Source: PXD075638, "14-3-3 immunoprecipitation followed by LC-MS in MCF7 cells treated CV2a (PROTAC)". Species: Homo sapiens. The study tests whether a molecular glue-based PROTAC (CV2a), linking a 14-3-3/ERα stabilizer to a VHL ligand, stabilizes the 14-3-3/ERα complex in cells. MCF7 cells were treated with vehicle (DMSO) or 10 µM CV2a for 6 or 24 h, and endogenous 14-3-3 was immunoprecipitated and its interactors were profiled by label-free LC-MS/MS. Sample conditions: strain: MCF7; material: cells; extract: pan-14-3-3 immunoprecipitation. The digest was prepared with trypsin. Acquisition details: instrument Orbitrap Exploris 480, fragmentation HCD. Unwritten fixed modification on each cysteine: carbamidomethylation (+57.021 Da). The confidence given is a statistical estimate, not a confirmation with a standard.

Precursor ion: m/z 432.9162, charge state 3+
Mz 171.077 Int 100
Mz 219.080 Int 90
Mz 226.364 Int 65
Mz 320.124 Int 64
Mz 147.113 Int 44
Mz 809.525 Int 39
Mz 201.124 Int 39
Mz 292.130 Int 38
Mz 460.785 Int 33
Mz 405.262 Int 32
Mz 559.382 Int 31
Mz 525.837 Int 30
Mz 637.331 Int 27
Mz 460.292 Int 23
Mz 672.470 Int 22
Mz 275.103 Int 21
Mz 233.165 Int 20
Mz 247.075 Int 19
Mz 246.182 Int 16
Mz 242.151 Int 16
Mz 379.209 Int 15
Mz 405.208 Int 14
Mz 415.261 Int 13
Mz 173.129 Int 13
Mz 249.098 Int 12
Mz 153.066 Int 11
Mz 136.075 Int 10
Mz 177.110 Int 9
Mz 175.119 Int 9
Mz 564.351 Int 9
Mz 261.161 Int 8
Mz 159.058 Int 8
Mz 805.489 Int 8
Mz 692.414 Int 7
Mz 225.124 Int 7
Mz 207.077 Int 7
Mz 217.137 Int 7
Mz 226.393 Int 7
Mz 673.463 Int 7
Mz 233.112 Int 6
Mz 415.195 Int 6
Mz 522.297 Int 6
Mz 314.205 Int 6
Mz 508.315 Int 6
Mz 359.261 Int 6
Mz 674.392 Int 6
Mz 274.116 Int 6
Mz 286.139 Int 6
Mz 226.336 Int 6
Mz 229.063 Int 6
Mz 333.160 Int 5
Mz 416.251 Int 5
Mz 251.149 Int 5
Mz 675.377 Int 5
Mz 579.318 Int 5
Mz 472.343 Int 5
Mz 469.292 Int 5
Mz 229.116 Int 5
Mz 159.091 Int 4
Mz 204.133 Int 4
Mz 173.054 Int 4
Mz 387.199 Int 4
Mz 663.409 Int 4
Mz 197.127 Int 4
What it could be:
#1 DMLQHISLLVK 99%
Formula: C58H101N15O16S | Theoretical neutral mass: 1295.7271 Da | Explained intensity: 38% | Bonds covered: 8 of 10 | Source protein: Carboxyl-terminal PDZ ligand of neuronal nitric oxide synthase protein (NOS1AP, O75052)
Explained peaks: 147.113 [y1] | 219.080 [a2] | 229.063 [b2-H2O] | 246.182 [y2] | 247.075 [b2] | 359.261 [y3] | 379.209 [int(LQH)] | 405.262 [y7^2] | 460.292 [y8-H2O^2] | 460.785 [y8-NH3^2] | 469.292 [y8^2] | 525.837 [y9^2] | 559.382 [y5] | 672.470 [y6] | 809.525 [y7]